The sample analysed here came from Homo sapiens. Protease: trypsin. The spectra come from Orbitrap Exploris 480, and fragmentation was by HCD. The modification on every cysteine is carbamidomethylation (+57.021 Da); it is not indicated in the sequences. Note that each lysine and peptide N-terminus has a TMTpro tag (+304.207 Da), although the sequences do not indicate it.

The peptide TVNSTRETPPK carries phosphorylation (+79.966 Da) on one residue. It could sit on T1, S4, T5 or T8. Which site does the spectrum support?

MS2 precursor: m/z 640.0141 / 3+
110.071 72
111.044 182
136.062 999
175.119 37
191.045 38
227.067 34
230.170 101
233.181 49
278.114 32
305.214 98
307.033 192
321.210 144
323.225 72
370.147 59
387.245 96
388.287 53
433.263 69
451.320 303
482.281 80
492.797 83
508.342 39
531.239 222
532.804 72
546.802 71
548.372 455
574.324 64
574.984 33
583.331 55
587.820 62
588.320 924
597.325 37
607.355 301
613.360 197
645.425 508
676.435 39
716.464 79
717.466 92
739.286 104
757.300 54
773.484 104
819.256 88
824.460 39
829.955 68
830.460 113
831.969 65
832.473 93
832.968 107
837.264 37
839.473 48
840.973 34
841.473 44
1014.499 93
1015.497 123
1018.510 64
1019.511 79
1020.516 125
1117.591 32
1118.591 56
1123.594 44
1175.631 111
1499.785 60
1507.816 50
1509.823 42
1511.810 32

Take b6^2+ at 482.281 and b7^2+ at 546.802: this evidence fits T8 and not T5. Compatible with b6^2+ at 482.281 and b7^2+ at 546.802: T8. Not compatible: S4. The modification must be on T8, not on T1, to fit b6^2+ at 482.281 and b7^2+ at 546.802. TVNSTRET[Phospho]PPK, with T8 as the site.

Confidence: confident, 98%
Identified fragments: 588.32 -> b8-H3PO4^2+ | 645.43 -> y3 | 548.37 -> y2 | 451.32 -> y1 | 607.36 -> p-H3PO4^3+ | 1175.63 -> b8-H3PO4 | 305.21 -> whole tag | 482.28 -> b6^2+ | 546.80 -> b7^2+